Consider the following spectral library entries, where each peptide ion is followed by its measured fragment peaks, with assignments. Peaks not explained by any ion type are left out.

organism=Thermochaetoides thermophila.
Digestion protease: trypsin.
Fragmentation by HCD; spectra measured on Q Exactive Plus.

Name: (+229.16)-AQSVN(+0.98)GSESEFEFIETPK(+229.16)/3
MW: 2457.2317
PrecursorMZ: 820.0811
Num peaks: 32
120.081 40 immonium F
199.071 8 int. SE-H2O
217.081 6 int. SE
230.170 17 cleaved tag
233.164 9 int. FI-CO
237.167 5 y2²⁺
243.133 4 int. IE
249.123 5 int. EF-CO
261.159 4 int. FI
277.117 21 int. EF
376.275 24 y1
429.265 8 b2
473.327 100 y2
516.297 8 b3
574.375 32 y3
615.365 32 b4
685.408 13 y4-H2O
703.418 52 y4
730.393 20 b5
787.413 15 b6
798.491 7 y5-H2O
816.503 19 y5
874.440 11 b7
963.573 10 y6
1003.488 24 b8
1072.507 7 b9-H2O
1090.519 9 b9
1092.622 4 y7
1201.551 4 b10-H2O
1219.563 36 b10
1366.631 5 b11
1495.671 9 b12
Conf.: very strong, 99%

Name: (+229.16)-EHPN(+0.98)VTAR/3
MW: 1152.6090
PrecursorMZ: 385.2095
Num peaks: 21
102.054 4 immonium E
110.071 98 immonium H
158.092 11 y1-NH3
175.118 44 y1
229.129 9 y2-NH3
230.170 59 cleaved tag
246.155 7 y2
248.639 10 b2²⁺
329.679 12 y6²⁺
331.216 30 a1
347.203 26 y3
354.678 15 b4²⁺
359.212 100 b1
428.260 4 y4-H2O
446.271 51 y4
468.275 40 a2
496.270 52 b2
543.289 4 y5-H2O
544.271 3 y5-NH3
561.297 81 y5
658.351 18 y6
Conf.: very strong, 99%

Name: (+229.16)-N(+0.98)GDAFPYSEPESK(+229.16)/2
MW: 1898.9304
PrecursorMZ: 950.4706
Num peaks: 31
199.107 4 int. EP-CO
227.102 9 int. EP
230.170 65 cleaved tag
244.092 3 int. GDA
345.196 100 b1
376.274 23 y1
463.307 24 y2
517.244 46 b3
560.286 5 a4
588.281 27 b4
689.401 77 y4
707.355 28 a5
735.350 51 b5
800.438 5 y5-H2O
818.441 11 y5
905.476 15 y6
906.480 17 y6 iso1
941.965 19 parent-NH3²⁺
995.470 5 b7
1068.547 4 y7
1082.496 7 b8
1083.500 8 b8 iso1
1147.587 6 y8-H2O
1165.592 34 y8
1194.521 4 b9-NH3
1211.541 9 b9
1312.658 5 y9
1313.660 5 y9 iso1
1314.669 5 y9 iso2
1383.697 7 y10
1555.743 6 y12
Conf.: very strong, 99%

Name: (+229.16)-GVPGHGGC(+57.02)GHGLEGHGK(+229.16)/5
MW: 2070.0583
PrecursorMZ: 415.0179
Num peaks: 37
110.071 100 immonium H
133.043 2 immonium C(cam)
143.118 4 int. GL-CO
167.092 8 int. GH-CO
171.112 2 int. GL
195.087 11 int. GH
230.170 16 cleaved tag
252.109 3 int. GHG
285.681 12 y3²⁺
287.191 12 b1
314.192 6 y4²⁺
339.199 5 b5²⁺
358.264 18 a2
367.710 4 b6²⁺
369.708 3 y5-H2O²⁺
376.275 23 y1
378.714 3 y5²⁺
382.520 5 b10³⁺
386.259 40 b2
396.221 4 b7²⁺
401.527 5 b11³⁺
433.296 57 y2
463.766 9 y7²⁺
465.563 2 y12³⁺
465.899 2 y12³⁺ iso1
476.235 3 b8²⁺
483.311 3 b3
504.748 4 b9²⁺
512.338 6 a4
532.296 3 y8²⁺
540.333 41 b4
560.807 3 y9²⁺
570.356 4 y3
601.789 3 b11²⁺
627.377 7 y4
697.842 3 y12²⁺
756.421 4 y5
Conf.: very strong, 99%

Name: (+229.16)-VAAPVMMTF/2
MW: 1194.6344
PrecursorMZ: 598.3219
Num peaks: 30
104.053 35 immonium M
120.080 5 immonium F
166.086 12 y1
197.128 1 int. PV
205.100 5 int. MT-CO
215.084 1 int. MT-H2O
230.170 3 cleaved tag
233.095 9 int. MT
235.093 3 int. MM-CO
249.123 5 y2-H2O
263.087 2 int. MM
267.133 23 y2
301.243 3 a1
328.168 1 int. PVM
329.238 8 b1
346.122 1 int. MMT-H2O
364.134 3 int. MMT
372.279 1 a2
380.163 6 y3-H2O
400.274 12 b2
443.317 3 a3
471.312 53 b3
511.204 1 y4-H2O
568.365 9 b4
639.438 14 a5
667.433 100 b5
770.479 10 a6
798.473 79 b6
901.520 3 a7
929.514 9 b7
Conf.: very strong, 99%

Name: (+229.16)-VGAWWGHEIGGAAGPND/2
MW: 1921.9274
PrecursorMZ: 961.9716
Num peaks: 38
110.071 34 immonium H
159.091 8 immonium W
230.170 78 cleaved tag
248.087 11 y2
300.155 7 int. EIG
328.112 17 y3-NH3
329.237 7 b1
345.139 55 y3
384.151 11 y4-H2O
385.133 18 y4-NH3
386.260 9 b2
402.160 27 y4
456.173 7 y5-NH3
457.296 15 b3
473.198 8 y5
576.792 100 b8²⁺
633.331 23 b9²⁺
643.374 34 b4
658.277 7 y8
661.844 13 b10²⁺
690.354 49 b11²⁺
725.874 35 b12²⁺
761.389 19 b13²⁺
789.904 9 b14²⁺
790.411 10 b14²⁺ iso1
801.462 9 a5
829.454 30 b5
886.477 54 b6
953.464 17 parent-NH3²⁺
995.534 15 a7
1023.535 30 b7
1124.581 11 a8
1152.572 52 b8
1322.683 9 b10
1323.691 9 b10 iso1
1379.701 12 b11
1422.753 9 a12
1450.742 15 b12
Conf.: very strong, 99%